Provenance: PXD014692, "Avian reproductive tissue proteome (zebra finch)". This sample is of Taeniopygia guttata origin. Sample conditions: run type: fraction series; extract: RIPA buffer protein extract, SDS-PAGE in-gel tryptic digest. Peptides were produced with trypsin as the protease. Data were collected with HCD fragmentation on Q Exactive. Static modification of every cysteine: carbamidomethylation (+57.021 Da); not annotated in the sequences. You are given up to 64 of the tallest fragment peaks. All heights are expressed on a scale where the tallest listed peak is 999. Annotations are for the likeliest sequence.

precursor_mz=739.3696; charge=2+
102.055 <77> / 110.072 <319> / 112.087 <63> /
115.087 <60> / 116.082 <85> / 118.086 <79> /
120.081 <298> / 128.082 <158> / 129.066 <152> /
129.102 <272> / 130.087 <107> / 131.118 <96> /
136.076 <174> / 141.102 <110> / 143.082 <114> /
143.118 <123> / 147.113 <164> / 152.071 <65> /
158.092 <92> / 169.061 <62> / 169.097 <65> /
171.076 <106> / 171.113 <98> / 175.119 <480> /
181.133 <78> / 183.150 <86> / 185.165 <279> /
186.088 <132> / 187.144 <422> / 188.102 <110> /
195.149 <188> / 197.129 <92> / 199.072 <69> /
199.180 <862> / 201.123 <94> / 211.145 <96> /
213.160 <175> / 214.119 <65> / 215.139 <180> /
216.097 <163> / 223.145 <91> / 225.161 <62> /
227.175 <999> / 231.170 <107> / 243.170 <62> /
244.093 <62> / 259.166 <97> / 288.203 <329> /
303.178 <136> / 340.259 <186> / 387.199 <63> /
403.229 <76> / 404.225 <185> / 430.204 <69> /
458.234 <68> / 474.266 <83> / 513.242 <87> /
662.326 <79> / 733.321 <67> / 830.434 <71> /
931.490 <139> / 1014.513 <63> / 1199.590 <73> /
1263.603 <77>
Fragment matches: imm R-NH3 = 112.09; y1-NH3 = 158.09; y1 = 175.12; a2 = 187.14; b2-H2O = 197.13; b2 = 215.14; y2 = 288.20; y3 = 403.23; y4 = 474.27; y7 = 830.43; y8 = 931.49; y11 = 1263.60
Potential peptides:
1) TLGQM[+15.9949]TDQLADLR - 99%
Modified residues: oxidation on M5 | Monoisotopic mass: 1476.7242 Da | Precursor mass error: +0.3 ppm | Intensity explained: 21% | Backbone bonds with an ion: 7 of 12 | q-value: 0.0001 | Neutral mass: 1476.725 Da | Residues whose order the peaks leave open: T1-L2, G3-M5, D7-L9